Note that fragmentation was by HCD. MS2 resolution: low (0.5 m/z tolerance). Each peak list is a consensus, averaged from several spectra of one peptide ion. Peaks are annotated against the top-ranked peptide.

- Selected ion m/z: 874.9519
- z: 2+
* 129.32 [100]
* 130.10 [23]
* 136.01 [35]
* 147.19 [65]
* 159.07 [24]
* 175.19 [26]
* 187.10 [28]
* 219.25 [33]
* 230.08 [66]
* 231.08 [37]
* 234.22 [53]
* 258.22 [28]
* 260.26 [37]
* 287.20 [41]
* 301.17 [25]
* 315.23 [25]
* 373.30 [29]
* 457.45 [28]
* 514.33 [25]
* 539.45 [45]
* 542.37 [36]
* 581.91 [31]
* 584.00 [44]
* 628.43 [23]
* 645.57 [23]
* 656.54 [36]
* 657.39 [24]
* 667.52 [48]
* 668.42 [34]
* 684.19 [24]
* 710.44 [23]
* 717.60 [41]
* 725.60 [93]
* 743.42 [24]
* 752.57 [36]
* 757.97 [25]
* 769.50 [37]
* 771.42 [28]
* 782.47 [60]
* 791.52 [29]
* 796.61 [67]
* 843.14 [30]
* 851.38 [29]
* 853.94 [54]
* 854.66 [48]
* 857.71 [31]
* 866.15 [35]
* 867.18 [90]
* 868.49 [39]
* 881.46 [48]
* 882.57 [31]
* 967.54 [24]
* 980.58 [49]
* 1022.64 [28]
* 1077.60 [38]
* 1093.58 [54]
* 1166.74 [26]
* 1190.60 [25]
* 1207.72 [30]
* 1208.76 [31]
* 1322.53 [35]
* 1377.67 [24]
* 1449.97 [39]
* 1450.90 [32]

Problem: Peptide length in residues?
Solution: Number of residues: 17.

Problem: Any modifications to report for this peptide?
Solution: The answer is no.

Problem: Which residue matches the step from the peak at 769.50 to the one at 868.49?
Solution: Observed difference: 98.99. Matching residue: valine (V). Residue mass: 99.07.

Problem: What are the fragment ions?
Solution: y1+ at 147.19 | y8+ at 782.47 | y11+ at 1093.58 | y2+ at 234.22 | y10+ at 980.58 | y7+ at 667.52 | y9+ at 881.46 | b8+ at 868.49 | b7+ at 769.50 | b5+ at 542.37 | p-H2O++ at 866.15 | a2+ at 219.25 | y9+ M+1 at 882.57 | y12+ at 1207.72 | a5+ at 514.33 | y12-NH3+ at 1190.60 | b9+ at 967.54 | a6+ at 628.43

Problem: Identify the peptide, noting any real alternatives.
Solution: FVTGHNLVVDGGFTASK
How sure: 99%
Not ruled out: -

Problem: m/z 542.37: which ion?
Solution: The ion at m/z 542.37 is b5+, corresponding to the first 5 residues (FVTGH), charge 1+.